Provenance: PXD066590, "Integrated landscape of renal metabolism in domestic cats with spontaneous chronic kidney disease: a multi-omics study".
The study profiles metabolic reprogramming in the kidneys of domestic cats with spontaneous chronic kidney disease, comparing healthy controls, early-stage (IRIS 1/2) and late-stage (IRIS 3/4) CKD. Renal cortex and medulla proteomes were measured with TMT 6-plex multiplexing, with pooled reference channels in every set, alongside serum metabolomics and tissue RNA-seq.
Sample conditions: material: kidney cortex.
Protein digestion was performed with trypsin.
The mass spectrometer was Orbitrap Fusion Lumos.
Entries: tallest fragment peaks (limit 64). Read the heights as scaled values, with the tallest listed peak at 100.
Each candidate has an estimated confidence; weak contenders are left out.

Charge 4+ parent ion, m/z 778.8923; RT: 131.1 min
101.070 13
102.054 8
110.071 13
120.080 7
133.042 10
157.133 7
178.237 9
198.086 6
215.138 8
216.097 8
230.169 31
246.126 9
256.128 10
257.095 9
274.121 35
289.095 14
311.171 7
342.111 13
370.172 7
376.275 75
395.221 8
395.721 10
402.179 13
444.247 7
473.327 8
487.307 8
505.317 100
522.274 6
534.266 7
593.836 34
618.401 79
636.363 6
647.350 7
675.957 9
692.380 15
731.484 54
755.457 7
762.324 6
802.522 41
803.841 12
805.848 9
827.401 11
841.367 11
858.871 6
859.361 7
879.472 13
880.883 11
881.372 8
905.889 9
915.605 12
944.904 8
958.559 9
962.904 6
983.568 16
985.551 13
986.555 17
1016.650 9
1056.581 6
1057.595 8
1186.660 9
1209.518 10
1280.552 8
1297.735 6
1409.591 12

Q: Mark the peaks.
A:
376.28	y1+ +K[+229.1629]
505.32	y2+ +E
618.40	y3+ +L
731.48	y4+ +L
802.52	y5+ +A
915.61	y6+ +L
1016.65	y7+ +T
274.12	b2+ +LC[+57.0215]
402.18	b3+ +Q
805.85	b14++
841.37	b15++ +A
905.89	b16++ +E
962.90	b17++ +N
487.31	y2-H2O+
246.13	a2+
198.09	NT-H2O internal
215.14	TL internal
216.10	NT internal
289.10	C[+57.0215]Q internal
534.27	PEGIH internal
647.35	PEGIHI internal
101.07	Q immonium
102.05	E immonium
110.07	H immonium
133.04	C(cam) immonium
230.17	whole tag

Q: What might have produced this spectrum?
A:
  LC[+57.0215]QPEGIHIC[+57.0215]DGTEAENTATLALLEK[+229.1629] - 99%

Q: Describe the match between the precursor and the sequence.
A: The mass error is -0.6 ppm, as the calculated m/z is 778.8928.

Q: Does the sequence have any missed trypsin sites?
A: Zero missed sites.

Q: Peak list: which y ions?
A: y1, y2, y3, y4, y5, y6 and y7.

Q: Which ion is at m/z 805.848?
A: m/z 805.848 = b14++; the first 14 residues (LCQPEGIHICDGTE), charge 2+.